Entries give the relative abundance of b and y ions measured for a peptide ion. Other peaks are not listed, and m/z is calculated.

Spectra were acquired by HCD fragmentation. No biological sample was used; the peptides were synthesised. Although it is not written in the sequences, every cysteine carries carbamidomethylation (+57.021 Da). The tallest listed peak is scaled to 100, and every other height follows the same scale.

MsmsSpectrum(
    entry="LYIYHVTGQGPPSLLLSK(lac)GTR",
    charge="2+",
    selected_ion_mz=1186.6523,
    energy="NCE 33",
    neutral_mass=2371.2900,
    peakList={175.1190: (69, "y1"), 277.1547: (53, "b2"), 390.2387: (29, "b3"), 690.3610: (39, "b5"), 789.4294: (54, "b6"), 910.5049: (27, "y17^2"), 1075.5571: (23, "b9"), 1240.7260: (66, "y11"), 1297.7474: (73, "y12"), 1482.8275: (44, "y14"), 1583.8751: (100, "y15"), 1682.9436: (65, "y16")}
)

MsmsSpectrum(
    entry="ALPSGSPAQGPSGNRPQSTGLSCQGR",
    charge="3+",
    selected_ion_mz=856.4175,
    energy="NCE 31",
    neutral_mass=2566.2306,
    peakList={175.1190: (4, "y1"), 185.1284: (14, "b2"), 232.1404: (1, "y2"), 282.1812: (1, "b3"), 360.1990: (1, "y3"), 369.2133: (1, "b4"), 426.2347: (1, "b5"), 483.2271: (1, "y9^2"), 513.2667: (6, "b6"), 520.2296: (3, "y4"), 595.7828: (2, "y11^2"), 610.3195: (1, "b7"), 681.3566: (1, "b8"), 730.8548: (2, "y13^2"), 759.3655: (4, "y14^2"), 777.3672: (5, "y7"), 801.9028: (2, "b17^2"), 802.8815: (3, "y15^2"), 809.4152: (1, "b9"), 851.4079: (36, "y16^2"), 878.4149: (1, "y8"), 879.9186: (64, "y17^2"), 943.9479: (18, "y18^2"), 965.4469: (1, "y9"), 979.4665: (14, "y19^2"), 1027.9929: (100, "y20^2"), 1071.5089: (9, "y21^2"), 1093.5055: (1, "y10"), 1100.0197: (36, "y22^2"), 1143.5356: (29, "y23^2"), 1168.5560: (2, "b24^2"), 1190.5582: (6, "y11"), 1192.0620: (46, "y24^2"), 1221.5858: (1, "b14"), 1377.6870: (1, "b15")}
)

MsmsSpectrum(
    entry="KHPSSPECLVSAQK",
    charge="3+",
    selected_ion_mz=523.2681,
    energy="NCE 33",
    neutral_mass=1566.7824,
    peakList={147.1128: (18, "y1"), 266.1612: (32, "b2"), 266.6581: (3, "y5^2"), 269.1426: (3, "b5^2"), 275.1714: (17, "y2"), 317.6690: (10, "b6^2"), 346.2085: (18, "y3"), 363.2139: (7, "b3"), 382.1903: (13, "b7^2"), 403.2155: (6, "y7^2"), 433.2405: (82, "y4"), 450.2459: (5, "b4"), 462.2056: (25, "b8^2"), 516.2631: (9, "y9^2"), 518.7477: (9, "b9^2"), 532.3090: (100, "y5"), 537.2780: (29, "b5"), 559.7792: (4, "y10^2"), 634.3307: (2, "b6"), 645.3930: (41, "y6"), 651.8215: (2, "y12^2"), 763.3734: (24, "b7"), 805.4236: (51, "y7"), 923.4040: (21, "b8"), 934.4662: (9, "y8"), 1031.5190: (11, "y9"), 1036.4880: (12, "b9"), 1118.5510: (4, "y10"), 1205.5830: (4, "y11")}
)

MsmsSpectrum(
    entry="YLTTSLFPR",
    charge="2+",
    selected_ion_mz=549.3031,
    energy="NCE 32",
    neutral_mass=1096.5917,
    peakList={175.1190: (53, "y1"), 272.1717: (15, "y2"), 277.1547: (24, "b2"), 378.2024: (3, "b3"), 419.2401: (15, "y3"), 532.3242: (21, "y4"), 619.3562: (28, "y5"), 679.3661: (2, "b6"), 720.4039: (23, "y6"), 821.4516: (100, "y7"), 826.4345: (1, "b7"), 934.5356: (10, "y8")}
)

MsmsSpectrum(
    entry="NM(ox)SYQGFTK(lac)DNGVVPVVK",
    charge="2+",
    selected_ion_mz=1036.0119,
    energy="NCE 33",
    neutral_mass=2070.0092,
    peakList={147.1128: (7, "y1"), 246.1812: (24, "y2"), 262.0856: (44, "b2"), 345.2496: (3, "y3"), 349.1176: (12, "b3"), 442.3024: (100, "y4"), 512.1810: (3, "b4"), 541.3708: (17, "y5"), 640.4392: (2, "y6"), 697.2610: (3, "b6"), 697.4607: (6, "y7"), 811.5036: (10, "y8"), 926.5306: (12, "y9"), 1126.6466: (6, "y10"), 1227.6943: (14, "y11"), 1374.7627: (7, "y12"), 1431.7842: (21, "y13"), 1559.8428: (6, "y14"), 1722.9061: (2, "y15"), 1809.9381: (2, "y16")}
)

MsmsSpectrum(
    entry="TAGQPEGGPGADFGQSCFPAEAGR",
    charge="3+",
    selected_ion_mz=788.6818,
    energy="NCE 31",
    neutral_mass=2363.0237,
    peakList={173.0921: (49, "b2"), 175.1190: (27, "y1"), 230.1135: (8, "b3"), 232.1404: (9, "y2"), 252.1323: (1, "y5^2"), 300.6586: (20, "y6^2"), 303.1775: (22, "y3"), 358.1721: (35, "b4"), 374.1928: (8, "y7^2"), 432.2201: (11, "y4"), 454.2082: (6, "y8^2"), 455.2249: (1, "b5"), 503.2572: (14, "y5"), 561.7535: (4, "y10^2"), 584.2675: (9, "b6"), 600.3100: (100, "y6"), 663.7984: (2, "y12^2"), 698.3104: (10, "b8"), 747.3784: (40, "y7"), 833.8676: (4, "y16^2"), 852.3846: (3, "b10"), 862.3783: (5, "y17^2"), 907.4091: (24, "y8"), 923.4218: (2, "b11"), 994.4411: (42, "y9"), 1003.9367: (11, "y20^2"), 1038.4487: (13, "b12"), 1122.4996: (6, "y10"), 1179.5211: (3, "y11"), 1242.5386: (4, "b14"), 1370.5972: (6, "b15"), 1441.6165: (3, "y13"), 1617.6598: (1, "b17"), 1764.7283: (1, "b18")}
)

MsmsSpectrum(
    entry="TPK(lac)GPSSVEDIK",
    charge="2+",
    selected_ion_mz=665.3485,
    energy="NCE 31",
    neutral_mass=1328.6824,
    peakList={147.1128: (100, "y1"), 199.1077: (22, "b2"), 260.1969: (49, "y2"), 375.2238: (20, "y3"), 389.2031: (1, "y7^2"), 399.2238: (13, "b3"), 437.7295: (1, "y8^2"), 456.2453: (29, "b4"), 504.2664: (2, "y4"), 566.2982: (16, "y10^2"), 614.8246: (71, "y11^2"), 690.3668: (6, "y6"), 727.3621: (1, "b7"), 777.3989: (2, "y7"), 874.4517: (25, "y8"), 931.4731: (59, "y9"), 1070.5000: (18, "b10"), 1131.5892: (12, "y10"), 1183.5841: (4, "b11"), 1228.6420: (1, "y11")}
)